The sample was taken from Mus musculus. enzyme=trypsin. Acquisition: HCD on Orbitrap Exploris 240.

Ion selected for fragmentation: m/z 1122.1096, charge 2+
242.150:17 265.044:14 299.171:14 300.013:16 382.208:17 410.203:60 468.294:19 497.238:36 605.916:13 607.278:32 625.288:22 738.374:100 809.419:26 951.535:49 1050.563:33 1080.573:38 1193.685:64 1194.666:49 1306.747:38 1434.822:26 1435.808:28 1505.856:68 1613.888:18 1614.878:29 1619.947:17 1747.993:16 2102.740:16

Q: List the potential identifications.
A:
- [Gln->pyro-Glu]-QGLQSQIAQILEGGQQLAHLK (confidence 99%)

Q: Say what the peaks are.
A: 242.150 = internal LQ; 299.171 = internal GLQ; 382.208 = a4; 410.203 = b4; 468.294 = y4; 497.238 = b5; 607.278 = b6-H2O; 625.288 = b6; 738.374 = b7; 809.419 = b8; 951.535 = y9; 1050.563 = b10; 1080.573 = y10; 1193.685 = y11; 1306.747 = y12; 1434.822 = y13; 1505.856 = y14

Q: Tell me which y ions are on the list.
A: y4, y9, y10, y11, y12, y13 and y14.

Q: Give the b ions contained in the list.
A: b4, b5, b6, b7, b8 and b10.